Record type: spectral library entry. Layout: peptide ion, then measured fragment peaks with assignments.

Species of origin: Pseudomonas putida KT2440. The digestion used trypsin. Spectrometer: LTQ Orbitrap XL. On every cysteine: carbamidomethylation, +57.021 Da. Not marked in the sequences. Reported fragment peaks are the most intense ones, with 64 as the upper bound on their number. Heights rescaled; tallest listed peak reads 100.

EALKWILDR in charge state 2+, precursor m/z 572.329
84.04  2 [immonium E-H2O] | 84.08  14 [immonium K-NH3] | 86.10  70 [immonium L/I] | 110.07  15 | 120.08  10 | 129.10  100 |
136.08  5 | 166.97  16 | 173.09  2 [a2] | 175.12  31 [y1] | 178.05  5 | 201.09  23 [b2] |
210.02  26 | 242.19  12 [internal LK] | 403.23  5 [y3] | 415.75  6 [y6++] | 516.31  19 [y4] | 563.32  32 [prec-H2O++] |
702.39  63 [y5] | 830.49  18 [y6]
Probability: 99%